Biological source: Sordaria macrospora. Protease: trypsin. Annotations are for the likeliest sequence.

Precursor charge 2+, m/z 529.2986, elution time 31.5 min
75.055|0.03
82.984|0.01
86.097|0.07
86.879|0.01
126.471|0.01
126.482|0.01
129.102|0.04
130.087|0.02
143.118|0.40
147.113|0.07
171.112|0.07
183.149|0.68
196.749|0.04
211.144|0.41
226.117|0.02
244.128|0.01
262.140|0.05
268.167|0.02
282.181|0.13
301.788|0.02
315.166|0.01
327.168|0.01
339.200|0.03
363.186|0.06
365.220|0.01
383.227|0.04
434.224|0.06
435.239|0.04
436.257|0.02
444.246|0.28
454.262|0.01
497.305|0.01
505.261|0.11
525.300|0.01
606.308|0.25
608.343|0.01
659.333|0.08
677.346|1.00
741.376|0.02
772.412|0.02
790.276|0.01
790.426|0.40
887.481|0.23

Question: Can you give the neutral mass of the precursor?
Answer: A neutral mass of 1056.583 Da follows from (m/z − 1.00728) × 2.

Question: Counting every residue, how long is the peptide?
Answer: It contains 11 residues.

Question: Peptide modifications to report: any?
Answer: No reportable modification.

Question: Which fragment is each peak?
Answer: 147.11 is y1 +K | 262.14 is y2 +D | 363.19 is y3 +T | 434.22 is y4 +A | 505.26 is y5 +A | 606.31 is y6 +T | 677.35 is y7 +A | 790.43 is y8 +L | 887.48 is y9 +P | 444.25 is y9(2+) | 171.11 is b2 +GI | 268.17 is b3 +P | 129.10 is y1-H2O | 130.09 is y1-NH3 | 244.13 is y2-H2O | 659.33 is y7-H2O | 772.41 is y8-H2O | 435.24 is y9-H2O(2+) | 143.12 is a2 | 183.15 is internal IP-CO | 211.14 is internal IP | 282.18 is internal PLA | 315.17 is internal ATAA | 383.23 is internal PLAT | 454.26 is internal PLATA | 525.30 is internal PLATAA | 86.10 is Imm-L/I

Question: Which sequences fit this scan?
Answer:
#1 GIPLATAATDK (0.99)

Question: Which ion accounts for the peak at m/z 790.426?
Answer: The ion y8 gives the peak at m/z 790.426; it corresponds to the last 8 residues (LATAATDK), charge 1+.

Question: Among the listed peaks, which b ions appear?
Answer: b2 and b3.

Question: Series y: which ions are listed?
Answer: y1, y2, y3, y4, y5, y6, y7, y8 and y9.